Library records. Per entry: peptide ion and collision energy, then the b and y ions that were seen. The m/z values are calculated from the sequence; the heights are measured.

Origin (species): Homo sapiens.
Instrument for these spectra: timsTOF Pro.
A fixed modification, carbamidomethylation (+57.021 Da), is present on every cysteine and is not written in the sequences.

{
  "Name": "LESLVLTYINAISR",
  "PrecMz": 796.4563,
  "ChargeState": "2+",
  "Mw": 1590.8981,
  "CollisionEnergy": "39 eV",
  "peaks": [
  {"moz": 1349.779, "I": 0.38, "label": "y12"},
  {"moz": 1217.678, "I": 0.09, "label": "b11"},
  {"moz": 1149.663, "I": 0.13, "label": "y10"},
  {"moz": 1050.594, "I": 0.12, "label": "y9"},
  {"moz": 1032.598, "I": 0.35, "label": "b9"},
  {"moz": 937.510, "I": 1.00, "label": "y8"},
  {"moz": 919.513, "I": 0.44, "label": "b8"},
  {"moz": 836.462, "I": 0.42, "label": "y7"},
  {"moz": 756.450, "I": 0.65, "label": "b7"},
  {"moz": 673.399, "I": 0.56, "label": "y6"},
  {"moz": 655.403, "I": 0.19, "label": "b6"},
  {"moz": 560.315, "I": 0.39, "label": "y5"},
  {"moz": 542.318, "I": 0.57, "label": "b5"},
  {"moz": 446.272, "I": 0.22, "label": "y4"},
  {"moz": 443.250, "I": 0.57, "label": "b4"},
  {"moz": 375.235, "I": 0.26, "label": "y3"},
  {"moz": 330.166, "I": 0.33, "label": "b3"}
]
}

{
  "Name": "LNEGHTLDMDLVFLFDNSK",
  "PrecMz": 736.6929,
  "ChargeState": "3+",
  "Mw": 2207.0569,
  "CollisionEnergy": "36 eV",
  "peaks": [
  {"moz": 1485.704, "I": 0.31, "label": "b13"},
  {"moz": 1338.636, "I": 0.52, "label": "b12"},
  {"moz": 1239.567, "I": 0.37, "label": "b11"},
  {"moz": 1126.483, "I": 0.56, "label": "b10"},
  {"moz": 1011.456, "I": 0.29, "label": "b9"},
  {"moz": 969.504, "I": 0.67, "label": "y8"},
  {"moz": 880.416, "I": 0.17, "label": "b8"},
  {"moz": 870.436, "I": 0.95, "label": "y7"},
  {"moz": 765.389, "I": 0.74, "label": "b7"},
  {"moz": 743.356, "I": 0.76, "label": "b13^2"},
  {"moz": 723.367, "I": 0.72, "label": "y6"},
  {"moz": 669.822, "I": 0.29, "label": "b12^2"},
  {"moz": 652.305, "I": 0.27, "label": "b6"},
  {"moz": 620.287, "I": 0.64, "label": "b11^2"},
  {"moz": 610.283, "I": 1.00, "label": "y5"},
  {"moz": 563.745, "I": 0.53, "label": "b10^2"},
  {"moz": 551.257, "I": 0.35, "label": "b5"},
  {"moz": 506.232, "I": 0.33, "label": "b9^2"},
  {"moz": 463.215, "I": 0.65, "label": "y4"},
  {"moz": 414.198, "I": 0.68, "label": "b4"},
  {"moz": 383.198, "I": 0.21, "label": "b7^2"},
  {"moz": 348.188, "I": 0.68, "label": "y3"},
  {"moz": 228.134, "I": 0.09, "label": "b2"}
]
}

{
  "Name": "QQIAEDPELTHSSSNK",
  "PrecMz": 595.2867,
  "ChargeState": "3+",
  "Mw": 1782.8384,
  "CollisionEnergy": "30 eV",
  "peaks": [
  {"moz": 1214.565, "I": 0.21, "label": "y11"},
  {"moz": 1099.538, "I": 0.17, "label": "y10"},
  {"moz": 1002.485, "I": 0.20, "label": "y9"},
  {"moz": 873.442, "I": 0.30, "label": "y8"},
  {"moz": 764.368, "I": 0.42, "label": "y14^2"},
  {"moz": 760.358, "I": 0.41, "label": "y7"},
  {"moz": 707.826, "I": 0.31, "label": "y13^2"},
  {"moz": 685.315, "I": 0.21, "label": "b6"},
  {"moz": 672.307, "I": 0.33, "label": "y12^2"},
  {"moz": 659.311, "I": 0.42, "label": "y6"},
  {"moz": 607.786, "I": 0.36, "label": "y11^2"},
  {"moz": 550.273, "I": 1.00, "label": "y10^2"},
  {"moz": 522.252, "I": 0.43, "label": "y5"},
  {"moz": 437.225, "I": 0.59, "label": "y8^2"},
  {"moz": 435.220, "I": 0.23, "label": "y4"}
]
}

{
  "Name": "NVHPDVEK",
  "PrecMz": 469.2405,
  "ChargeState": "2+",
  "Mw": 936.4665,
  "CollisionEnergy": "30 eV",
  "peaks": [
  {"moz": 791.368, "I": 0.55, "label": "b7"},
  {"moz": 724.362, "I": 0.87, "label": "y6"},
  {"moz": 587.304, "I": 1.00, "label": "y5"},
  {"moz": 563.257, "I": 0.93, "label": "b5"},
  {"moz": 490.251, "I": 0.73, "label": "y4"},
  {"moz": 375.224, "I": 0.24, "label": "y3"},
  {"moz": 351.178, "I": 0.67, "label": "b3"},
  {"moz": 276.155, "I": 0.67, "label": "y2"}
]
}

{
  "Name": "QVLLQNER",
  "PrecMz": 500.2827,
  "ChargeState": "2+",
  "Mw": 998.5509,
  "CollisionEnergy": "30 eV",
  "peaks": [
  {"moz": 871.500, "I": 0.35, "label": "y7"},
  {"moz": 772.431, "I": 0.55, "label": "y6"},
  {"moz": 659.347, "I": 0.49, "label": "y5"},
  {"moz": 546.263, "I": 0.68, "label": "y4"},
  {"moz": 418.204, "I": 1.00, "label": "y3"},
  {"moz": 228.134, "I": 0.78, "label": "b2"}
]
}

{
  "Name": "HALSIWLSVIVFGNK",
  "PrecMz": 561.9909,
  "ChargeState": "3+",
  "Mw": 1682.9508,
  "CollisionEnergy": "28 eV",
  "peaks": [
  {"moz": 908.499, "I": 0.18, "label": "b8"},
  {"moz": 776.466, "I": 0.89, "label": "y7"},
  {"moz": 677.398, "I": 0.33, "label": "y6"},
  {"moz": 564.314, "I": 0.24, "label": "y5"},
  {"moz": 465.246, "I": 0.52, "label": "y4"},
  {"moz": 454.753, "I": 1.00, "label": "b8^2"},
  {"moz": 409.219, "I": 0.39, "label": "b4"}
]
}

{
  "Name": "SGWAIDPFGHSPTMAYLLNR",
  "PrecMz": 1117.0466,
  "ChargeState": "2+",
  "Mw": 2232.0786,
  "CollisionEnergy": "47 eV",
  "peaks": [
  {"moz": 1359.684, "I": 0.56, "label": "y12"},
  {"moz": 1165.603, "I": 0.58, "label": "y10"},
  {"moz": 1068.490, "I": 0.69, "label": "b10"},
  {"moz": 880.471, "I": 0.82, "label": "y7"},
  {"moz": 874.409, "I": 0.66, "label": "b8"},
  {"moz": 630.288, "I": 1.00, "label": "b6"},
  {"moz": 515.261, "I": 0.82, "label": "b5"}
]
}

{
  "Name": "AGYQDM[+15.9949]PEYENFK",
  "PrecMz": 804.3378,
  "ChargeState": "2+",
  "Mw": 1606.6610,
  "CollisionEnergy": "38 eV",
  "peaks": [
  {"moz": 1188.488, "I": 0.37, "label": "y9"},
  {"moz": 926.425, "I": 0.47, "label": "y7"},
  {"moz": 682.250, "I": 0.53, "label": "b6"},
  {"moz": 535.215, "I": 0.31, "label": "b5"},
  {"moz": 292.129, "I": 1.00, "label": "b3"}
]
}

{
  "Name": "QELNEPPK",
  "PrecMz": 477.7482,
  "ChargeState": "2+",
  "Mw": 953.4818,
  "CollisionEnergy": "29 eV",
  "peaks": [
  {"moz": 826.430, "I": 0.41, "label": "y7"},
  {"moz": 697.388, "I": 0.18, "label": "y6"},
  {"moz": 614.278, "I": 0.53, "label": "b5"},
  {"moz": 584.304, "I": 0.98, "label": "y5"},
  {"moz": 470.261, "I": 0.34, "label": "y4"},
  {"moz": 341.218, "I": 1.00, "label": "y3"},
  {"moz": 244.166, "I": 0.92, "label": "y2"}
]
}